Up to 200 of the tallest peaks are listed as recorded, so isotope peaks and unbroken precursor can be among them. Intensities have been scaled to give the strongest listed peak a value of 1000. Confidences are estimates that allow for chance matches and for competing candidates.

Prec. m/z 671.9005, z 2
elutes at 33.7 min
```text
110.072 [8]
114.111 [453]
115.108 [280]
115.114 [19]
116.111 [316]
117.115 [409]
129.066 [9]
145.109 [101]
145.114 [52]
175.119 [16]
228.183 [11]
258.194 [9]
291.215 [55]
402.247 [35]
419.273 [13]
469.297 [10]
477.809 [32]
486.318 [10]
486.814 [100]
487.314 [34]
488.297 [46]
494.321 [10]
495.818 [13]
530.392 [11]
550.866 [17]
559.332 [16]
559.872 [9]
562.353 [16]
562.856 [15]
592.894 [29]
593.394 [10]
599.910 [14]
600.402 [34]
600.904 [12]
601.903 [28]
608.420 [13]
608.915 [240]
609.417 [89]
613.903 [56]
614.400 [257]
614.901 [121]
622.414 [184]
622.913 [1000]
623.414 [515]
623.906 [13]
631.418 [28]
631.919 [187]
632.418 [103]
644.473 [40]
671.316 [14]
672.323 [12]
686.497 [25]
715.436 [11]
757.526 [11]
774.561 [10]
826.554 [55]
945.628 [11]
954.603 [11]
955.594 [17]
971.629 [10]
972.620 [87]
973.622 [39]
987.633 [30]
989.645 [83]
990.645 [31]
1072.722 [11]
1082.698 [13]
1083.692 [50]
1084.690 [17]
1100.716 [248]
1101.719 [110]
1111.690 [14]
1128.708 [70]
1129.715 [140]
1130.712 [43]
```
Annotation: 291.215 y1 +K[iTRAQ4plex] | 419.273 y2 +Q | 258.194 b1 +[iTRAQ4plex]-I | 530.392 b2 +K[iTRAQ4plex] | 686.497 b3 +R | 757.526 b4 +A | 402.247 y2-NH3 | 488.297 y3-H3PO4 | 559.332 y4-H3PO4 | 715.436 y5-H3PO4 | 987.633 y6-H3PO4 | 494.321 y6-H3PO4^2 | 826.554 b5-H3PO4 | 954.603 b6-H3PO4 | 477.809 b6-H3PO4^2 | 622.913 precursor-H3PO4^2 | 145.109 tag ion | 114.111 reporter ion | 115.108 reporter ion | 115.114 reporter ion | 116.111 reporter ion | 117.115 reporter ion | 623.414 precursor-H3PO4^2 iso1
Putative peptide: [iTRAQ4plex]-IK[iTRAQ4plex]RAS[Phospho]QK[iTRAQ4plex] (prob. 99%)
Modifications: an iTRAQ 4-plex tag on the N-terminus, an iTRAQ 4-plex tag on K2, phosphorylation on S5 and an iTRAQ 4-plex tag on K7 | Molecular formula: C47[13C]9H104N16[15N]3O16P | Calculated mass: 1341.7859 Da | Mass error: +0.4 ppm | Intensity explained: 55% | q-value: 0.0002 | Protein's organism: Mus musculus | Precursor neutral mass: 1341.786 Da | Residues the ladder does not order: none

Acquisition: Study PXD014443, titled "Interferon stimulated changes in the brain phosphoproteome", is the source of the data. Taxonomy: Mus musculus. The protein sample was treated with trypsin for digestion. MS instrument: Q Exactive.